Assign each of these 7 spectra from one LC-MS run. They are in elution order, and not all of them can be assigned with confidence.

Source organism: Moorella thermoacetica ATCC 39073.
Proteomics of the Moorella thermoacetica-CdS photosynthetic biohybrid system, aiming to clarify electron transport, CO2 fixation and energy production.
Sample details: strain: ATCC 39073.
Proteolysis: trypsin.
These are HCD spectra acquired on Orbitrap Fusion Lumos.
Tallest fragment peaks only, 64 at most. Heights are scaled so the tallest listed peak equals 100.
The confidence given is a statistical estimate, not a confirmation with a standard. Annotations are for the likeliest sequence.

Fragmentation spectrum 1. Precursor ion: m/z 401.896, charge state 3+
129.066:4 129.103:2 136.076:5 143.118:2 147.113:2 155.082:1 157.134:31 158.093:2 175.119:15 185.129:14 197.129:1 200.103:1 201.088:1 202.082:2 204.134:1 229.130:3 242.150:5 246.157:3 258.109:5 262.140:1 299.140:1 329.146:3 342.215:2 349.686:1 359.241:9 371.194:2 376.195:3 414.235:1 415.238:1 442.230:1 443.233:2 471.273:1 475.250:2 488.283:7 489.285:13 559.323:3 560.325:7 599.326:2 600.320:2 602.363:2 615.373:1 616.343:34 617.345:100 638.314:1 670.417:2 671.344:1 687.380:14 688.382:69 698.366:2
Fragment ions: y1 = 147.113, y2 = 262.140, y6 = 670.417, y1-H2O = 129.103, a2 = 143.118
Best hit: VAPEHPVLVDK, 65%
Another precursor seems to contribute: LAGAEIAR/2 at m/z 400.74, with y1 = 175.119, b2 = 185.129, b3 = 242.150, y2 = 246.157, y3 = 359.241, b5 = 442.230, y4 = 488.283, y5 = 559.323, y6 = 616.343, y7 = 687.380

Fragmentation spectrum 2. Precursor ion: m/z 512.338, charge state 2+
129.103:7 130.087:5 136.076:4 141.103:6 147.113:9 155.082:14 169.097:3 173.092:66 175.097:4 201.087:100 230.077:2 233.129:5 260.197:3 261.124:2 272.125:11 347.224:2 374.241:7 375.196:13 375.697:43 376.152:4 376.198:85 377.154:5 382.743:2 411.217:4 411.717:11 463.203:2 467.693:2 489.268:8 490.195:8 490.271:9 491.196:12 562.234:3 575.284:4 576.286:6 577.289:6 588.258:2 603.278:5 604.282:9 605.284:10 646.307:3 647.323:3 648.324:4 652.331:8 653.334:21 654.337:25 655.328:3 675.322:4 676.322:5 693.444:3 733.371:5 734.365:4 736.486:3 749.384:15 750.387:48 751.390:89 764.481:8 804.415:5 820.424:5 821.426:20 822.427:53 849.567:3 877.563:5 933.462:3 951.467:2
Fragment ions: y1 = 147.113, y2 = 260.197, b6 = 693.444, b6²⁺ = 347.224, b7 = 764.481, b7²⁺ = 382.743, b8 = 877.563, y1-H2O = 129.103, y1-NH3 = 130.087, a7 = 736.486, a8 = 849.567
Best hit: VLRPINALK, 85%
Calculated monoisotopic mass: 1022.6600 Da | Backbone bonds with an ion: 3 of 8 | From protein: Pyruvate:ferredoxin oxidoreductase (Moth_0064, Q2RMD6)
Another precursor seems to contribute: AEAPYDNIK/2 at m/z 510.75, with b2 = 201.087, b3 = 272.125, y3 = 374.241, y4 = 489.268, y5 = 652.331, y6 = 749.384, y7 = 820.424

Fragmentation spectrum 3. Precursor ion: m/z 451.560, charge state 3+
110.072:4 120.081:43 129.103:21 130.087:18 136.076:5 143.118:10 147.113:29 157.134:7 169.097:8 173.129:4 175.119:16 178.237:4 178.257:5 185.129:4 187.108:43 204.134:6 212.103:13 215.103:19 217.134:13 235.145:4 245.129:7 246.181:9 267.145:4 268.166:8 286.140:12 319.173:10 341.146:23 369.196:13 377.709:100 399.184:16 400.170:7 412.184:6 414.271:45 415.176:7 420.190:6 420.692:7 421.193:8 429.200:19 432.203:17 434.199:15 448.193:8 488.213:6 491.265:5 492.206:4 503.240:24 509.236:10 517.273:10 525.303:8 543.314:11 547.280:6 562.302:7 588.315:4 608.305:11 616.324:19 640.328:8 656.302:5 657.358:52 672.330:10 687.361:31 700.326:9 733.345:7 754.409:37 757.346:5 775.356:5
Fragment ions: y1 = 147.113, y4 = 491.265, y5 = 562.302, y1-H2O = 129.103, y1-NH3 = 130.087, y7-NH3 = 757.346, b4-H2O = 448.193, Imm-H = 110.072
Best hit: EAHQIDPAAC(cam)IK, 90%
Calculated monoisotopic mass: 1351.6554 Da | Backbone bonds with an ion: 3 of 11 | From protein: NAD(P)-dependent iron-only hydrogenase diaphorase component flavoprotein (Moth_1718, Q2RHR9)
Another precursor seems to contribute: FPNEPAVK/2 at m/z 451.25, with b2 = 245.129, y2 = 246.181, y4 = 414.271, b4 = 488.213, y5 = 543.314, b6 = 656.302, y6 = 657.358, y7 = 754.409

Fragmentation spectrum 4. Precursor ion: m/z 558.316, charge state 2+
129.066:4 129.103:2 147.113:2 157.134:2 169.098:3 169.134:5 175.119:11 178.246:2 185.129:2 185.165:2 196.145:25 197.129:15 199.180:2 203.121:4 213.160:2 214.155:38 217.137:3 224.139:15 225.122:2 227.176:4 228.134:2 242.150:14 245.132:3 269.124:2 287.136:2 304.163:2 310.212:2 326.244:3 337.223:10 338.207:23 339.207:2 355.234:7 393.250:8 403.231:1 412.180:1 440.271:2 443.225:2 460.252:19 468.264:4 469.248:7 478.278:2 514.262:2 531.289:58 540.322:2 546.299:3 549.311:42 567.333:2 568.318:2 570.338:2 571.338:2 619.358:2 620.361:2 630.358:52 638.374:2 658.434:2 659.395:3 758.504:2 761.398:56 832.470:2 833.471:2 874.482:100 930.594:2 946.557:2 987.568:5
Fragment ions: y1 = 175.119, y2 = 304.163, y3 = 403.231, y4 = 460.252, y5 = 531.289, y6 = 630.358, y7 = 761.398, y8 = 874.482, y9 = 987.568, b2 = 242.150, b3 = 355.234, y2-NH3 = 287.136, y4-NH3 = 443.225, y5-NH3 = 514.262, b2-H2O = 224.139, b2-NH3 = 225.122, b3-H2O = 337.223, b3-NH3 = 338.207, b4-H2O = 468.264, b4-NH3 = 469.248, b5-H2O = 567.333, b5-NH3 = 568.318, b6-H2O = 638.374, a2 = 214.155, precursor-H2O²⁺ = 549.311, int. AG = 129.066, int. IL-CO = 199.180, int. LM-CO = 217.137, int. IL = 227.176, int. VAG = 228.134, int. LM = 245.132
Best hit: QILMVAGVER, 99%
Calculated monoisotopic mass: 1114.6169 Da | Backbone bonds with an ion: 9 of 9

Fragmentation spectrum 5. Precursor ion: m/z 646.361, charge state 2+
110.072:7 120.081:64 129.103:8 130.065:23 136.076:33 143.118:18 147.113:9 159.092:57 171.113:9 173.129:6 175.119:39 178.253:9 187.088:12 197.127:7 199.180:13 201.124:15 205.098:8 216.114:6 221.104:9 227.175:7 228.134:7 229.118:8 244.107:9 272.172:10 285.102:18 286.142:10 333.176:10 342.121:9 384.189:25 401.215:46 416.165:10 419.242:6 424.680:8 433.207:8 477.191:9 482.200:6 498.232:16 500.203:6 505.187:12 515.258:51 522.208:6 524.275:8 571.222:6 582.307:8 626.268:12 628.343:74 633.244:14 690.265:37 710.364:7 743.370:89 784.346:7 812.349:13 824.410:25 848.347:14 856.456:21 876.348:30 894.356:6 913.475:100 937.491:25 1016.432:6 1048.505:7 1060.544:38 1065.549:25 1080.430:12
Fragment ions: y1 = 175.119, y2 = 272.172, y3 = 419.242, y4 = 582.307, y5 = 710.364, y6 = 824.410, y7 = 937.491, y8 = 1065.549, b2 = 227.175, b7-NH3 = 856.456, a2 = 199.180, Imm-F = 120.081, Imm-Y = 136.076
Best hit: LLQLNQYFPR, 99%
Calculated monoisotopic mass: 1290.7085 Da | Backbone bonds with an ion: 8 of 9
Another precursor seems to contribute: M(ox)HGYQGWFGLDINPER/3 at m/z 645.96, with b2 = 285.102, b3 = 342.121, y3 = 401.215, b4 = 505.187, y4 = 515.258, y5 = 628.343, b5 = 633.244, b6 = 690.265, y6 = 743.370, b7 = 876.348, y8 = 913.475, y9 = 1060.544

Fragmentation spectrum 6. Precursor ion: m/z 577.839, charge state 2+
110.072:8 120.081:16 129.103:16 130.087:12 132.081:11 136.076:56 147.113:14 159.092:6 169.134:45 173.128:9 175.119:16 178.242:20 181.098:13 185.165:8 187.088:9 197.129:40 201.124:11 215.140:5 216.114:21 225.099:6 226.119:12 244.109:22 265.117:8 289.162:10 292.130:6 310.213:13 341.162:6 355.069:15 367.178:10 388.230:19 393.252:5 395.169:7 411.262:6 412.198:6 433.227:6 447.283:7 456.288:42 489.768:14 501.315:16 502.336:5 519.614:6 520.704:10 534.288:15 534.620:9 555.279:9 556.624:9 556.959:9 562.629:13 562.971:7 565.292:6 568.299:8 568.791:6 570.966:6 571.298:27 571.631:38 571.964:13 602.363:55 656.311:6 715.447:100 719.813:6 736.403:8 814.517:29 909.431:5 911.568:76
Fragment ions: y1 = 175.119, y3 = 289.162, y4 = 388.230, y5 = 501.315, y6 = 602.363, y7 = 715.447, y8 = 814.517, y9 = 911.568, y9²⁺ = 456.288, b2 = 244.109, b3 = 341.162, y9-H2O²⁺ = 447.283, a2 = 216.114, int. PV-CO = 169.134, int. PV = 197.129, int. LT = 215.140, int. PVL = 310.213, int. PVLT = 411.262, Imm-W = 159.092
Best hit: GWPVLTIVGGR, 99%
Calculated monoisotopic mass: 1153.6608 Da | Backbone bonds with an ion: 8 of 10

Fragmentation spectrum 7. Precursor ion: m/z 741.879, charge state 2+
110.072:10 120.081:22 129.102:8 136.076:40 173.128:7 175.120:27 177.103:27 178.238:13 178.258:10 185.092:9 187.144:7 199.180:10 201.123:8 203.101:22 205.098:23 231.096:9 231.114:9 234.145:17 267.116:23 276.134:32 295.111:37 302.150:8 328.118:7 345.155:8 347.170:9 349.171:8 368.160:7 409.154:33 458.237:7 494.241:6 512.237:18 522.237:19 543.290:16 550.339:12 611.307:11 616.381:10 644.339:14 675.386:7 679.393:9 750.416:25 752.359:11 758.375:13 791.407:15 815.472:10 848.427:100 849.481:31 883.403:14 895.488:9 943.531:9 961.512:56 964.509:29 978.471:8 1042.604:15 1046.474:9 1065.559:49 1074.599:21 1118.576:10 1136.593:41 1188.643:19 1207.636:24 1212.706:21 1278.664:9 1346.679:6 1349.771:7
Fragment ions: y1 = 175.120, y4 = 550.339, y6 = 750.416, y7 = 849.481, y8 = 964.509, y9 = 1065.559, y10 = 1136.593, y11 = 1207.636, y12 = 1278.664, b2 = 205.098, b3 = 276.134, b4 = 347.170, y10-H2O = 1118.576, a2 = 177.103, Imm-F = 120.081, Imm-Y = 136.076
Best hit: GFAAATDVAEYLVR, 90%
Calculated monoisotopic mass: 1481.7514 Da | Backbone bonds with an ion: 9 of 13
Another precursor seems to contribute: IIGDHTDMYAQGYFVYDSK/3 at m/z 741.68, with y2 = 234.145, y3 = 349.171, y4 = 512.237, y5 = 611.307, b7 = 752.359, y6 = 758.375, b8 = 883.403